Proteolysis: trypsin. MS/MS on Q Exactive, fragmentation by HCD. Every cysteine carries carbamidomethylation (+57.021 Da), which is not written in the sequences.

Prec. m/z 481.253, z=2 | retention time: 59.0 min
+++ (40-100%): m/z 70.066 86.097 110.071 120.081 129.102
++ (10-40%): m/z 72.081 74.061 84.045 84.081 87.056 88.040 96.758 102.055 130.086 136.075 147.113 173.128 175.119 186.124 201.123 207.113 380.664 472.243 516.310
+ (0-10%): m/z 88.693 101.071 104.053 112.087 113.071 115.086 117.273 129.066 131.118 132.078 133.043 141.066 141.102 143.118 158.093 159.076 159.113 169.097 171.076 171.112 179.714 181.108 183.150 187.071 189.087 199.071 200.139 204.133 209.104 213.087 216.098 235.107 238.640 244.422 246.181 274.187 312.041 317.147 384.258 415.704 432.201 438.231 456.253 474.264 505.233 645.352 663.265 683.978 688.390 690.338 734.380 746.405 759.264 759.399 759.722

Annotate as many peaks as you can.
175.119 y1 +R, 274.187 y2 +V, 516.310 y4 +EL, 645.352 y5 +E, 746.405 y6 +T, 216.098 b2 +TN, 317.147 b3 +T, 158.093 y1-NH3, 199.071 b2-NH3, 74.061 a1, 472.243 prec-H2O++, 72.081 immonium V, 84.045 immonium E-H2O, 86.097 immonium L/I, 87.056 immonium N, 102.055 immonium E, 112.087 immonium R-NH3

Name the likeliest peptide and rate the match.
TNTEELVR
How sure: 98%

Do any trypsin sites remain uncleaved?
Zero missed sites.